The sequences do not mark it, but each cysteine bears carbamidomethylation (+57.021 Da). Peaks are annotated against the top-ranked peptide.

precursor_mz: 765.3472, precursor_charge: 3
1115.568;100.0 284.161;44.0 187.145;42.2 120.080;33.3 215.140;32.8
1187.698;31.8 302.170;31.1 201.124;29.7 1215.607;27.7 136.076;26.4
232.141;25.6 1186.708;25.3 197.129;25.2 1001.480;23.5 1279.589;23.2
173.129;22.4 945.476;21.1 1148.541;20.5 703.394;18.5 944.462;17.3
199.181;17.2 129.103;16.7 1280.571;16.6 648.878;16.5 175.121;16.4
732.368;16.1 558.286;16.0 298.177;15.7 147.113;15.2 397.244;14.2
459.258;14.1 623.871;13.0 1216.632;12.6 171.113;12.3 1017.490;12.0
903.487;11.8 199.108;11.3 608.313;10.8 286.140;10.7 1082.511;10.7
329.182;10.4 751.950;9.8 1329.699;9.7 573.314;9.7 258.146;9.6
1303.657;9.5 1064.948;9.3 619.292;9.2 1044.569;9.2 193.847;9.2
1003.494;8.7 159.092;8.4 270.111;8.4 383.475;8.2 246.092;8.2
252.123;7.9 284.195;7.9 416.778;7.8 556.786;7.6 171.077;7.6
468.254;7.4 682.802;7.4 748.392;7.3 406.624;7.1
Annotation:
mz,ion
147.113,y1
459.258,y5
619.292,y6
732.368,y7
944.462,y9
1001.480,y10
1148.541,y11
1279.589,y12
246.092,b2
129.103,y1-H2O
120.080,immonium F
136.076,immonium Y
Top candidate: MNGDSPYHIMFGPDICGPGTK
Confidence: 90%
Molecular formula: C99H148N26O31S3; Mass error: +10.1 ppm; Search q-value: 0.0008; Precursor neutral mass: 2293.020 Da; Cleavage: one end was not made by the enzyme

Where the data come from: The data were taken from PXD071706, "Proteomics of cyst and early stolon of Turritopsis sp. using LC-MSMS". The peptides come from proteins digested with trypsin. Fragmentation: HCD; instrument: LTQ Orbitrap.